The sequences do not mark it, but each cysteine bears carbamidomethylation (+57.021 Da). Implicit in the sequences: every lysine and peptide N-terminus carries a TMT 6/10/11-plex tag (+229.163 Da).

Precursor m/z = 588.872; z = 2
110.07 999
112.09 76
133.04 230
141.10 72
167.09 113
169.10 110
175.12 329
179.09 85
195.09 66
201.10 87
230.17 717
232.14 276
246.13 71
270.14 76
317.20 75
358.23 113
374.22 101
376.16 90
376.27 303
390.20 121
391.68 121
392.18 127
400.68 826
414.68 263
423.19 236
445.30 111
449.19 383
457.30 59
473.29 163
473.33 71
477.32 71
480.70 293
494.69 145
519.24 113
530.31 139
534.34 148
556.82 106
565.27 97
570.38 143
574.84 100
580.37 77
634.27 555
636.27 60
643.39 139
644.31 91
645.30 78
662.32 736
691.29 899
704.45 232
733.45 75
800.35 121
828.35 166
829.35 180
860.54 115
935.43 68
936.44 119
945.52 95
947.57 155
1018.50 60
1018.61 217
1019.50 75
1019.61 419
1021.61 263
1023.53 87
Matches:
1. SGVGLGTK, fairly high
PTMs: only the fixed ones
Calculated mass: 1175.7280 Da
Matched intensity: 18%
Cleavages seen: 7 of 7
Residues whose order the peaks leave open: none
Fragment assignments:
m/z 230.17: whole tag
m/z 317.20: b1
m/z 374.22: b2
m/z 376.27: y1
m/z 445.30: a3
m/z 473.29: b3
m/z 477.32: y2
m/z 530.31: b4
m/z 534.34: y3
m/z 643.39: b5
m/z 704.45: y5
m/z 860.54: y7

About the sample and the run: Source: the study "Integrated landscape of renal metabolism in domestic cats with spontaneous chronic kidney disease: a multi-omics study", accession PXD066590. Organism: Felis catus. Protein cleavage by trypsin. Measurements were performed with Orbitrap Fusion Lumos as the instrument.